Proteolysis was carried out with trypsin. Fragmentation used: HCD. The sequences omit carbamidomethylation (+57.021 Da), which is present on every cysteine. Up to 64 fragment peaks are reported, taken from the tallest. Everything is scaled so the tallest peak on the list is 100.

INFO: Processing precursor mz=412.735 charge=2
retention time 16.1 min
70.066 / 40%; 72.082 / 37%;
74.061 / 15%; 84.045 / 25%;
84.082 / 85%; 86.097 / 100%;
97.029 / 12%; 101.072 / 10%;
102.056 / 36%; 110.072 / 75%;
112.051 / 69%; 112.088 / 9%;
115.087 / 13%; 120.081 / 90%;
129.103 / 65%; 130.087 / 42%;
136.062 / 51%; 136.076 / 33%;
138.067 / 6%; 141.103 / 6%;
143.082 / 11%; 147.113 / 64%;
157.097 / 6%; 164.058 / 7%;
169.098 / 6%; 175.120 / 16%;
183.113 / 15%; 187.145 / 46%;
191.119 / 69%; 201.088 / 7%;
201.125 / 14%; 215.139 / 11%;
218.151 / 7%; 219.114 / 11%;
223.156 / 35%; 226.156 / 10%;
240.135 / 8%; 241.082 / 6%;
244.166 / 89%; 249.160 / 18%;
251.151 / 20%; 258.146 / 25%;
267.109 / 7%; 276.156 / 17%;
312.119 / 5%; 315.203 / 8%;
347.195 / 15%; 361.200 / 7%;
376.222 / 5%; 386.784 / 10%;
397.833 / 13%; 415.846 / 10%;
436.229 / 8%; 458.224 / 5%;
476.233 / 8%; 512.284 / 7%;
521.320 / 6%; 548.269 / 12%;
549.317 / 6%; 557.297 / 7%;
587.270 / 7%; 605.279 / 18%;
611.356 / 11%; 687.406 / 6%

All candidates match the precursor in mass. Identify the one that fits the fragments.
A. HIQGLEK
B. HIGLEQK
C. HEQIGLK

Option A. Series b and y, matched ions: 6 for A, 3 for B and 3 for C.

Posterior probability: 98%
Peak labels: 84.045 [immonium E-H2O], 84.082 [immonium K-NH3], 86.097 [immonium L/I], 101.072 [immonium Q], 102.056 [immonium E], 110.072 [immonium H], 129.103 [y1-H2O], 130.087 [y1-NH3], 147.113 [y1], 223.156 [a2], 251.151 [b2], 258.146 [y2-H2O], 276.156 [y2], 361.200 [b3-H2O], 436.229 [b4], 521.320 [a5], 549.317 [b5], 557.297 [y5-NH3], 687.406 [y6]